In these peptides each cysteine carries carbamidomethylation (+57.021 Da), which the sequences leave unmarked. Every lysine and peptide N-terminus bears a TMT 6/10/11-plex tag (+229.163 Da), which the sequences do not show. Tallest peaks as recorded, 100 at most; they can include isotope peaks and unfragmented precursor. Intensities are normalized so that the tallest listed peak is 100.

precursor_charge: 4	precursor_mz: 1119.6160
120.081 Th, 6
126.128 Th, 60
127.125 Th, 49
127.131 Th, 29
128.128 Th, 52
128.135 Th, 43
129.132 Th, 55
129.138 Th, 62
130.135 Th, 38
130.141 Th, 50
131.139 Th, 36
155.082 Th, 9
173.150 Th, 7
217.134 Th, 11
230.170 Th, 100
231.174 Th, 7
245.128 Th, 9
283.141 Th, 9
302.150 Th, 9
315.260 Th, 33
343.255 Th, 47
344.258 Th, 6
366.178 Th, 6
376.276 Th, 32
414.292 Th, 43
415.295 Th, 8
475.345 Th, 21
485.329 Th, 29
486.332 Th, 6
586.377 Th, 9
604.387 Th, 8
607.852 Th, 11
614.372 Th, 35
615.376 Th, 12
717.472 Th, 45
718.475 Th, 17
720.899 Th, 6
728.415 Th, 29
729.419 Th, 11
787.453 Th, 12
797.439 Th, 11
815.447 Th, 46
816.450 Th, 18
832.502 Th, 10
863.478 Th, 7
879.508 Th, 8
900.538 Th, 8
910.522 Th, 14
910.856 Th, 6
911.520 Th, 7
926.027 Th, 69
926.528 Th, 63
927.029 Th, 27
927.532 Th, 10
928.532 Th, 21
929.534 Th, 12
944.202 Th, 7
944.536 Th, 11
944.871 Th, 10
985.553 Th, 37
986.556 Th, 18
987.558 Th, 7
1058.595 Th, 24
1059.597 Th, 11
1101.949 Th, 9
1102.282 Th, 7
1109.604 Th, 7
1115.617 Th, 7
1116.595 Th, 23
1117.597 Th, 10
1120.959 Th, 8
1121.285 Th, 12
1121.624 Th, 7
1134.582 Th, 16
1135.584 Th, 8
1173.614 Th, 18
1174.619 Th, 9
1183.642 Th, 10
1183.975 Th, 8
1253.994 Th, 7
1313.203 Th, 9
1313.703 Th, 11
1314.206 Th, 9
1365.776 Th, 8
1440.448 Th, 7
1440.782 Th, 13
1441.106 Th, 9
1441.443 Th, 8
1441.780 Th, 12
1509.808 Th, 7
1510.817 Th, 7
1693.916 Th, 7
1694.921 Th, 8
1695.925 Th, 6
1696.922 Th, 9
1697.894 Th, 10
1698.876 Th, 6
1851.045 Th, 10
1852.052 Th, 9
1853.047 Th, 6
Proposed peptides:
- IAAENSIGMGPFVETPNALVIRDPITVPERPEDLEVK (secure)
Formula: C194[13C]8H330N48[15N]2O61S | Monoisotopic mass: 4474.4187 Da | Precursor error: +3.6 ppm | Share of listed intensity explained: 87% | Protein: Titin (Ttn, A2ASS6) | Location: 18479-18515 | Organism: Mus musculus | Measured neutral mass: 4474.435 Da | Order not shown by the fragments: P11-E14, P16-D23, P24-V27, P28-E29, P31-E32
Peak annotations: 376.276 (y1) | 475.345 (y2) | 604.387 (y3) | 717.472 (y4) | 832.502 (y5) | 1058.595 (y7) | 607.852 (y8++) | 720.899 (y10++) | 1851.045 (y14) | 926.027 (y14++) | 910.522 (y22+++) | 944.202 (y23+++) | 343.255 (b1) | 414.292 (b2) | 485.329 (b3) | 614.372 (b4) | 728.415 (b5) | 815.447 (b6) | 928.532 (b7) | 985.553 (b8) | 1116.595 (b9) | 1173.614 (b10) | 1313.203 (b23++) | 586.377 (y3-H2O) | 797.439 (b6-H2O) | 1509.808 (b27-NH3++) | 315.260 (a1) | 787.453 (a6) | 900.538 (a7) | 155.082 (internal-GP) | 217.134 (internal-PF-CO) | 245.128 (internal-PF) | 283.141 (internal-PNA) | 302.150 (internal-GPF) | 120.081 (immonium F) | 230.170 (cleaved tag) | 126.128 (tag reporter) | 127.125 (tag reporter) | 127.131 (tag reporter) | 128.128 (tag reporter) | 128.135 (tag reporter) | 129.132 (tag reporter) | 129.138 (tag reporter) | 130.135 (tag reporter) | 130.141 (tag reporter) | 131.139 (tag reporter) | 231.174 (cleaved tag M+1) | 344.258 (b1 M+1) | 415.295 (b2 M+1) | 486.332 (b3 M+1) | 615.376 (b4 M+1) | 718.475 (y4 M+1) | 729.419 (b5 M+1) | 816.450 (b6 M+1) | 910.856 (y22+++ M+1) | 926.528 (y14++ M+1) | 927.029 (y14++ M+2) | 927.532 (y14++ M+3) | 929.534 (b7 M+1) | 944.536 (y23+++ M+1) | 944.871 (y23+++ M+2) | 986.556 (b8 M+1) | 987.558 (b8 M+2) | 1059.597 (y7 M+1) | 1117.597 (b9 M+1) | 1174.619 (b10 M+1) | 1313.703 (b23++ M+1) | 1314.206 (b23++ M+2) | 1852.052 (y14 M+1) | 1853.047 (y14 M+2)

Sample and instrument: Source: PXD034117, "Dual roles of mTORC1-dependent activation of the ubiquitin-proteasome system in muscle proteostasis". The sample is from Mus musculus. The sample: material: skeletal muscle. Peptides were produced with trypsin as the protease. Measured on Q Exactive HF.